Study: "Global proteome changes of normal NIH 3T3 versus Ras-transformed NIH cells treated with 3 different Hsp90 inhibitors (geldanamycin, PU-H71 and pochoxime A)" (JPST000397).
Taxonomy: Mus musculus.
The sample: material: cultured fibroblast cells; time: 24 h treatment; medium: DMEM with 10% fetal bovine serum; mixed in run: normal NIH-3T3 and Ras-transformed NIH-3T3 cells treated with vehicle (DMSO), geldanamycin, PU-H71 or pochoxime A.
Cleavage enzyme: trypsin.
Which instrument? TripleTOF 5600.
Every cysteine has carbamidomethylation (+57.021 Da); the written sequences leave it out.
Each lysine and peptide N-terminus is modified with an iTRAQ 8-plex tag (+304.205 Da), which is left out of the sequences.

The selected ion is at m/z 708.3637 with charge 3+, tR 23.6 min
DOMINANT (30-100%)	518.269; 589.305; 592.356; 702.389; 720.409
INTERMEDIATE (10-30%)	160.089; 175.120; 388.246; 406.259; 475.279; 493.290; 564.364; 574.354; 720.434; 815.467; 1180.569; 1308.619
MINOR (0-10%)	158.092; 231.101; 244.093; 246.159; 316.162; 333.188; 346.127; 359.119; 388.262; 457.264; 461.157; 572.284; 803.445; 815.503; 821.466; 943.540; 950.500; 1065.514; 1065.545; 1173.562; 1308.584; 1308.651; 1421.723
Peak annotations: 158.092 is y1-NH3; 175.120 is y1; 244.093 is int(DQ); 246.159 is y2; 316.162 is y3-NH3; 333.188 is y3; 346.127 is int(TED); 359.119 is int(DDQ); 406.259 is b1; 475.279 is b2-H2O; 493.290 is b2; 518.269 is y5; 564.364 is a3; 572.284 is y6-NH3; 574.354 is b3-H2O; 589.305 is y6; 592.356 is b3; 702.389 is y7; 720.409 is b4; 803.445 is b5-H2O; 815.467 is y8; 821.466 is b5; 943.540 is y9; 950.500 is b6; 1065.545 is b7; 1180.569 is b8; 1308.619 is b9; 1421.723 is b10
Suggested sequence: TSVQTEDDQLIAGQSAR 99%
PTMs: only the fixed ones; Theoretical neutral mass: 2122.0809 Da; Mass error: -5.5 ppm; Explained intensity: 86%; Bond coverage: 15 of 16; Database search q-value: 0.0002; Order not shown by the fragments: G13-Q14